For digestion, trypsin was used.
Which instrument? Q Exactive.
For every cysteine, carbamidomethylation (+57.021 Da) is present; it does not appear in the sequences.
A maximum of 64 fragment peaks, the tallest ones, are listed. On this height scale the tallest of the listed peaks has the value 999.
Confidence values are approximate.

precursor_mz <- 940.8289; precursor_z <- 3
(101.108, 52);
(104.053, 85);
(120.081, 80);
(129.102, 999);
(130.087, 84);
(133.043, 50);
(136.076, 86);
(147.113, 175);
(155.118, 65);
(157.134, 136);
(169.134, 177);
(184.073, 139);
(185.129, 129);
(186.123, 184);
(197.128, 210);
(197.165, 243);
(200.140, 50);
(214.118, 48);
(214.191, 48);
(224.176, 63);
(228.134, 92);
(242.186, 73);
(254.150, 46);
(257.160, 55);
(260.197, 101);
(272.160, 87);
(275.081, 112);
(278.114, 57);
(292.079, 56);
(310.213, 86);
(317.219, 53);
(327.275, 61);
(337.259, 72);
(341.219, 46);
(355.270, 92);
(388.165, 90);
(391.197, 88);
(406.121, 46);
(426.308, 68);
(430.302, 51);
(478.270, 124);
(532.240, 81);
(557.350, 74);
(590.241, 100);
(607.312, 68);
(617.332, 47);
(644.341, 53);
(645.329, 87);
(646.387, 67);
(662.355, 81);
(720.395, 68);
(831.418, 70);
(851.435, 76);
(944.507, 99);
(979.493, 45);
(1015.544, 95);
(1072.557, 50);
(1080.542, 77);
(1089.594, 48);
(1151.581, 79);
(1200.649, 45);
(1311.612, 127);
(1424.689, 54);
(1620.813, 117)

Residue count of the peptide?
Residue count: 25.

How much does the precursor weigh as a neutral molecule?
The value is 2819.465 Da, the product of (m/z − 1.00728) and 3.

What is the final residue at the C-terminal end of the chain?
K = lysine.

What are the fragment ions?
101.108 a1+, 104.053 Imm-M, 129.102 y1-H2O+, 130.087 y1-NH3+, 133.043 Imm-C(cam), 147.113 y1+, 169.134 b3-H2O++, 214.191 a2+, 224.176 b2-H2O+, 242.186 b2+, 257.160 internal-AGK, 260.197 y2+, 310.213 internal-PVI, 327.275 a3+, 337.259 b3-H2O+, 355.270 b3+, 388.165 internal-CNI, 406.121 internal-MCN, 426.308 b4+, 478.270 y4+, 557.350 b5+, 607.312 y5+, 720.395 y6+, 831.418 b7+, 851.435 y7+, 944.507 b8+, 979.493 y8+, 1015.544 b9+, 1072.557 b10+, 1080.542 y9+, 1151.581 y10+, 1200.649 b11+, 1311.612 y11+, 1424.689 y12+, 1620.813 y14+

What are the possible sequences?
#1 KIIAMCNIAGKPVICATQMLESMIK	almost certain, 99%